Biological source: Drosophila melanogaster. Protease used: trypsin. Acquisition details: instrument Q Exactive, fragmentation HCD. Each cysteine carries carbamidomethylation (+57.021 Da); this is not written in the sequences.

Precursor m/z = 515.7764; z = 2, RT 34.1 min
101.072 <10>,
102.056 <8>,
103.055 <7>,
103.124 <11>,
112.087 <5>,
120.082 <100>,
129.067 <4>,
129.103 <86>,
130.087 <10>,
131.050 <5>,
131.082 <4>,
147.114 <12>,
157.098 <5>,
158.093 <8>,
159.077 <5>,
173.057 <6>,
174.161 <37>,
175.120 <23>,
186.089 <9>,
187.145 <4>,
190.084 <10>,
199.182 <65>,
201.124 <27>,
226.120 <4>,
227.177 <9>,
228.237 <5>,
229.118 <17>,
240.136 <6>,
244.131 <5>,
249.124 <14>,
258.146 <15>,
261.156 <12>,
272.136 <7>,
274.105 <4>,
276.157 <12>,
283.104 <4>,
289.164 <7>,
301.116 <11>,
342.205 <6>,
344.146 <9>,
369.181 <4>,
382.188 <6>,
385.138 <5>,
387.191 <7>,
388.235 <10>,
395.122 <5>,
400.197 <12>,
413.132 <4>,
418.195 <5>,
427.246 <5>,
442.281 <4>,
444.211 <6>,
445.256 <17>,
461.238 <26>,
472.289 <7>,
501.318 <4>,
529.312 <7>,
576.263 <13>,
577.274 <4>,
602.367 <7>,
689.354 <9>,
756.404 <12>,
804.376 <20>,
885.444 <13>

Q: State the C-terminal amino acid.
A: K = lysine.

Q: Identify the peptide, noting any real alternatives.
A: LIDIDGQEK
Estimated probability: 0.99
Not ruled out: none

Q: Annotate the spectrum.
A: [(101.072, "imm. Q"), (102.056, "imm. E"), (129.103, "y1-H2O"), (130.087, "y1-NH3"), (147.114, "y1"), (199.182, "a2"), (227.177, "b2"), (258.146, "y2-H2O"), (276.157, "y2"), (301.116, "DGQ internal"), (342.205, "b3"), (344.146, "DID internal"), (387.191, "y3-NH3"), (444.211, "y4-NH3"), (461.238, "y4"), (576.263, "y5"), (689.354, "y6"), (804.376, "y7")]

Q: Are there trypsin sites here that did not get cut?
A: No site was missed.

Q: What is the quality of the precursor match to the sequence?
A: With a calculated m/z of 515.7744, the error comes to +3.9 ppm.

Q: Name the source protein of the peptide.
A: Trans-1,2-dihydrobenzene-1,2-diol dehydrogenase (Dmel\CG3609, Q9VQB4), residues 259 to 267.

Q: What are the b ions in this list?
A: b2 and b3.